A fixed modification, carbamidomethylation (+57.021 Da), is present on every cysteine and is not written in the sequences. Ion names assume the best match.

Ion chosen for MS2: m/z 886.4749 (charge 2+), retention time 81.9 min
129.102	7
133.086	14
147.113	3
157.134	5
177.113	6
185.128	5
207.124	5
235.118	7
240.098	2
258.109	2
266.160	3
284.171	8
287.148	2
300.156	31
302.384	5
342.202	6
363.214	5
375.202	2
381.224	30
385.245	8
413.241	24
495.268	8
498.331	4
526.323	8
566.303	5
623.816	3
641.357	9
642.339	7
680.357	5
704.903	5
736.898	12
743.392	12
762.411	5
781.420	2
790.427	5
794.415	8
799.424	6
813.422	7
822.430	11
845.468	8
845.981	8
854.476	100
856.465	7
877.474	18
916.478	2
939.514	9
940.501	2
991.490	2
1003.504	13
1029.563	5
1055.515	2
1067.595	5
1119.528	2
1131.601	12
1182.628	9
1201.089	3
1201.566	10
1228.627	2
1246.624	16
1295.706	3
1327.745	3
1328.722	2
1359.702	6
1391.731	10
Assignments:
129.102: y1-H2O+
147.113: y1+
157.134: a2+
185.128: b2+
207.124: int. PH-CO
235.118: int. PH
266.160: y2-H2O+
284.171: y2+
300.156: b3+
342.202: int. LDL
363.214: y3-H2O+
381.224: y3+
385.245: a4+
413.241: b4+
495.268: y4+
498.331: a5+
526.323: b5+
566.303: y9++
623.816: y10++
641.357: b6+
642.339: y5+
680.357: y11++
704.903: y12-CH4SO++
736.898: y12++
743.392: y6+
762.411: y13-CH4SO++
794.415: y13++
813.422: b14++
854.476: parent-CH4SO++
856.465: y7+
877.474: parent-H2O++
916.478: b8+
1003.504: y8+
1029.563: b9+
1067.595: y9-CH4SO+
1131.601: y9+
1182.628: y10-CH4SO+
1228.627: y10-H2O+
1246.624: y10+
1295.706: y11-CH4SO+
1359.702: y11+
1391.731: b12+
Call: ALDLLDKM[+15.9949]LTFNPHK, probability 99%
Mods: oxidation on M8
Chemical formula: C80H130N20O23S
Calculated mass: 1770.9338 Da
Precursor neutral mass: 1770.935 Da
Residues whose order the peaks leave open: A1-L2

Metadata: Sample species: Homo sapiens. The proteins were cleaved with trypsin. MS/MS fragmentation: HCD.